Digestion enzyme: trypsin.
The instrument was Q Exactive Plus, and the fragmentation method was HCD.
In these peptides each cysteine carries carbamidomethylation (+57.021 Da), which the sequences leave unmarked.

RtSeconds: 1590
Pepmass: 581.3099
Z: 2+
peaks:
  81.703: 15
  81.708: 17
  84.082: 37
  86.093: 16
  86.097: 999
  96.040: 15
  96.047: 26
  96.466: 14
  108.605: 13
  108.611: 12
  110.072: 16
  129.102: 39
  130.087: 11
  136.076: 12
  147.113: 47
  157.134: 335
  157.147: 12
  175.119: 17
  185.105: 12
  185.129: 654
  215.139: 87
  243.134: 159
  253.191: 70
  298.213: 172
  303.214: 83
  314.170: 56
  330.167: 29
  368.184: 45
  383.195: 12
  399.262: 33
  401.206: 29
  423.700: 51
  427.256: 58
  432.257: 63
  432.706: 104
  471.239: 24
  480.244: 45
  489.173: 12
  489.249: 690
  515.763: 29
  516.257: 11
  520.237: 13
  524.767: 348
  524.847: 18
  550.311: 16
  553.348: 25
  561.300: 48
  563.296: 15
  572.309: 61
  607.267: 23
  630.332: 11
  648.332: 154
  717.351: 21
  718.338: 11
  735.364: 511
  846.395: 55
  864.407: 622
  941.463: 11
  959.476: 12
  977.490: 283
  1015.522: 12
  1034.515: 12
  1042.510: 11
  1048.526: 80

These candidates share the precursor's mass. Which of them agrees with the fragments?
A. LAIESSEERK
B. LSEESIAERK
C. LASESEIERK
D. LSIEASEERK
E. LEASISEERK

Candidate A. In terms of matched b and y ions, the counts are 16 for A, 7 for B, 10 for C, 8 for D and 11 for E.

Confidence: confident
Peak assignments: 84.082 is imm K-17, 86.097 is imm L/I, 129.102 is y1-18, 130.087 is y1-17, 147.113 is y1, 157.134 is a2, 185.129 is b2, 215.139 is internal IE-28, 243.134 is internal IE, 298.213 is b3, 303.214 is y2, 314.170 is internal AIE, 330.167 is internal IES, 368.184 is y6^2, 399.262 is a4, 401.206 is internal AIES, 423.700 is y7-18^2, 427.256 is b4, 432.257 is y3, 432.706 is y7^2, 480.244 is y8-18^2, 489.249 is y8^2, 515.763 is y9-18^2, 516.257 is y9-17^2, 524.767 is y9^2, 561.300 is y4, 572.309 is p-18^2, 648.332 is y5, 717.351 is y6-18, 718.338 is y6-17, 735.364 is y6, 846.395 is y7-18, 864.407 is y7, 959.476 is y8-18, 977.490 is y8, 1048.526 is y9